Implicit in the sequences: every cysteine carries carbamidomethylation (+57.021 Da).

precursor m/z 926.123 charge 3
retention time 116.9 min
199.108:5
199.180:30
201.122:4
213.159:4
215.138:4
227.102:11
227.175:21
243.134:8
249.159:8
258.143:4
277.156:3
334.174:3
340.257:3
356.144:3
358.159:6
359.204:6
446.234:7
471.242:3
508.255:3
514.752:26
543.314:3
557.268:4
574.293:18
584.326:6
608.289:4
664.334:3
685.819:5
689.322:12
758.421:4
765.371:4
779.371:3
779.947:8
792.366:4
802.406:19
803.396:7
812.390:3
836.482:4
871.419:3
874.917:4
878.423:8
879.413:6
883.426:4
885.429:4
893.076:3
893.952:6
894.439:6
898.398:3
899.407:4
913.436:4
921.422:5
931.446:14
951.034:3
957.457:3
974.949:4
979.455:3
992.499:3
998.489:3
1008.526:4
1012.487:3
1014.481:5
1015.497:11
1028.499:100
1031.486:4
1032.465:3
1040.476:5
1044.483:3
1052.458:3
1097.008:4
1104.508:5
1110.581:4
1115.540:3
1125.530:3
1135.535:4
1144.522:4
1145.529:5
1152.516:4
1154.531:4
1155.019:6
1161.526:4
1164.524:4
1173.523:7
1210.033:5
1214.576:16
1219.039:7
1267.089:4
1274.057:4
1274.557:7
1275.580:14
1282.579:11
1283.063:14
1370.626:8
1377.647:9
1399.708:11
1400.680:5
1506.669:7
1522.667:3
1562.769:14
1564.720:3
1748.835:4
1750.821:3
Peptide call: LILEDLMEANKEYWPELDQSPSR, firm, 99%
Mods: none; Molecular formula: C123H190N30O41S; Monoisotopic mass: 2775.3425 Da; Matched intensity: 60%; Bond coverage: 16 of 22; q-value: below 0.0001; Taxon: Bacillus atrophaeus; Measured neutral mass: 2775.347 Da; Residues whose order the peaks leave open: E8-K11, P21-R23
Peak labels:
mz,ion
199.108,PE-CO internal
199.180,a2
215.138,LE-CO internal
227.102,PE internal
227.175,b2
243.134,LE internal
258.143,KE internal
340.257,b3
358.159,LED internal
359.204,y3
446.234,y4
471.242,ILED internal
514.752,y9++
557.268,y5-NH3
574.293,y5
584.326,b5
689.322,y6
802.406,y7
874.917,b14++
913.436,y8-H2O
931.446,y8
974.949,y16++
979.455,b16-NH3++
1028.499,y9
1040.476,y17++
1097.008,y18++
1125.530,b10-NH3
1145.529,y19-H2O++
1154.531,y19++
1210.033,y20-H2O++
1214.576,y10
1219.039,y20++
1267.089,y21-NH3++
1275.580,y21++
1377.647,y11
1399.708,b12
1506.669,y12
1562.769,b13
1748.835,b14

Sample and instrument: Material from Bacillus atrophaeus ATCC 9372 was analysed. Sample details: strain: ATCC 9372; material: spores; extract: SDS-PAGE single band, trypsin digest. Digest: trypsin. Measurements were performed with Q Exactive HF as the instrument.